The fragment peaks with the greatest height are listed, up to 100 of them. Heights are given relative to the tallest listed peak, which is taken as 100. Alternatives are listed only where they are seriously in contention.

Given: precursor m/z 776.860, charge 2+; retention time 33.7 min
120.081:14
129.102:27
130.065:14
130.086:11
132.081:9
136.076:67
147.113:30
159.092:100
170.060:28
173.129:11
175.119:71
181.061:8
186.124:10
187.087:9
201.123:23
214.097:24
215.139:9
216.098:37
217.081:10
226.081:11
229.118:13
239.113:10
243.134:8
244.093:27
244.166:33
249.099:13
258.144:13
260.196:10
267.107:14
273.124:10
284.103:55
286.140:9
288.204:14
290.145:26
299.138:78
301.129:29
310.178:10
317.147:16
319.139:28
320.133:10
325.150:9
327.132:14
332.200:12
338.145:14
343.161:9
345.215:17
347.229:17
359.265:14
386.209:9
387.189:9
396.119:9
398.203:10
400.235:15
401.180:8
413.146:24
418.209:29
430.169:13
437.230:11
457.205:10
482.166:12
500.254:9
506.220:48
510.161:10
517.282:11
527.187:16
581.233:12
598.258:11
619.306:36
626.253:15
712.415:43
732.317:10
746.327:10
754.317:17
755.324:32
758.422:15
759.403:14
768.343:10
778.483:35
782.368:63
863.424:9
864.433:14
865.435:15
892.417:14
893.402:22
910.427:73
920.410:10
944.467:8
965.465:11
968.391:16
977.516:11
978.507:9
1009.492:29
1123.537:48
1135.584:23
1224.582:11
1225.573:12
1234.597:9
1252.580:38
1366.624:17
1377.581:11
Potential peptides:
- WNENVQYLSEDR - 99%
Mods: none; Calculated monoisotopic mass: 1551.6954 Da; Explained intensity: 48%; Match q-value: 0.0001; Precursor neutral mass: 1551.705 Da; Residues whose order the peaks leave open: S9-E10
Peak identities: 175.119 is y1 +R | 290.145 is y2 +D | 506.220 is y4 +SE | 619.306 is y5 +L | 782.368 is y6 +Y | 910.427 is y7 +Q | 1009.492 is y8 +V | 1123.537 is y9 +N | 1252.580 is y10 +E | 1366.624 is y11 +N | 301.129 is b2 +WN | 430.169 is b3 +E | 401.180 is y3-H2O | 892.417 is y7-H2O | 893.402 is y7-NH3 | 284.103 is b2-NH3 | 413.146 is b3-NH3 | 527.187 is b4-NH3 | 626.253 is b5-NH3 | 754.317 is b6-NH3 | 768.343 is precursor-NH3^2 | 173.129 is internal LS-CO | 201.123 is internal LS | 216.098 is internal NE-CO | 217.081 is internal SE | 226.081 is internal NE-H2O | 244.093 is internal NE | 325.150 is internal ENV-H2O | 343.161 is internal ENV | 457.205 is internal NENV | 136.076 is imm. Y | 159.092 is imm. W

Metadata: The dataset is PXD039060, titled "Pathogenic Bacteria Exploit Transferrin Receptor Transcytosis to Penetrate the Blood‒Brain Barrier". The sample is from Homo sapiens. Experimental condition: strain: HBMEC (human brain microvascular endothelial cells). The protein sample was treated with trypsin for digestion. Data were collected with HCD fragmentation on Q Exactive HF.